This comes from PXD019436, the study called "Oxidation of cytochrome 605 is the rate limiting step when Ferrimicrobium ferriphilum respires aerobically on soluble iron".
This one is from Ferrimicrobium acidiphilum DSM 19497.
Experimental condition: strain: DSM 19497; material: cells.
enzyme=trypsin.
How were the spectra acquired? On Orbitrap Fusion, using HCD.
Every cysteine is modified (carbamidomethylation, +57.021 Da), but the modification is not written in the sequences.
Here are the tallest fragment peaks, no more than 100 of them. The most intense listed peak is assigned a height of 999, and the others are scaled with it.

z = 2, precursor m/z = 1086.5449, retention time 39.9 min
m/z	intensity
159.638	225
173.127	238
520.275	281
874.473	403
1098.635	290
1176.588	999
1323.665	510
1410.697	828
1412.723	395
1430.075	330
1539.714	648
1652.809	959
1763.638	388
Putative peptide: LSGYVLESFSSQTAEVDALR
Est. probability: 90%
Could also be: none found
Modified residues: none
Formula: C95H150N24O34
Theoretical neutral mass: 2171.0746 Da
Error: +0.3 ppm
Bonds covered: 6 of 19
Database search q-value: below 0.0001
Source protein: Bacterial extracellular solute-binding protein (FEAC_02050, A0A0D8FX36)
Residues: 276-295
Species: Ferrimicrobium acidiphilum
Residues the ladder does not order: L1-V5, S10-Q12, T13-R20
Assigned peaks: 1176.588 is y11; 1652.809 is y15; 1410.697 is y13; 1539.714 is y14; 1323.665 is y12; 874.473 is y8; 520.275 is b5; 173.127 is a2